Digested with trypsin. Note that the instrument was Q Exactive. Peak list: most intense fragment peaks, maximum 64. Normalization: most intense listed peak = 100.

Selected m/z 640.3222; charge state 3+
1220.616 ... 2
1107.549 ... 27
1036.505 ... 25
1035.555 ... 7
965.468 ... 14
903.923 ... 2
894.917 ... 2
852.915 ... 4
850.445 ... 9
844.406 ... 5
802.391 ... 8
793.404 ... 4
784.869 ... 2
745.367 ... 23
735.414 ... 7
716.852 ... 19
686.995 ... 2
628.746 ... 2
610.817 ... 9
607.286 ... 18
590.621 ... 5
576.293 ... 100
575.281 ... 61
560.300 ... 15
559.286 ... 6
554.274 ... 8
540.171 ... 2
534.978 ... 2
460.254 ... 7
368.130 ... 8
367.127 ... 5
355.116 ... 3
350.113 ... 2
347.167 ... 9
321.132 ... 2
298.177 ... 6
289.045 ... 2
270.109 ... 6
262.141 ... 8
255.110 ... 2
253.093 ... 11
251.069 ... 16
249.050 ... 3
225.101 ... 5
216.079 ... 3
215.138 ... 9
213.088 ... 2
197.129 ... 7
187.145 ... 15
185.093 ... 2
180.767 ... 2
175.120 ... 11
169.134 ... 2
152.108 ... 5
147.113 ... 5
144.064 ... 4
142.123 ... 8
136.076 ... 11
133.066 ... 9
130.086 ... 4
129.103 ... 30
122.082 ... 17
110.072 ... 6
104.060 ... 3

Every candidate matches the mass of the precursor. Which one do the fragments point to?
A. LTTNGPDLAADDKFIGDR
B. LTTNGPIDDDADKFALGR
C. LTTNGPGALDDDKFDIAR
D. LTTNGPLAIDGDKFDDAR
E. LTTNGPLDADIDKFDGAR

A.

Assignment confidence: high, 99%
Fragment assignments:
mz,ion
175.12,y1
187.15,a2
197.13,b2-H2O
215.14,b2
270.11,internal GPD
298.18,b3-H2O
347.17,y3
460.25,y4
554.27,y10++
610.82,y11++
716.85,y13++
735.41,y6
745.37,y14++
802.39,y15++
844.41,y16-NH3++
850.45,y7
852.92,y16++
894.92,y17-NH3++
965.47,y8
1036.51,y9
1107.55,y10
1220.62,y11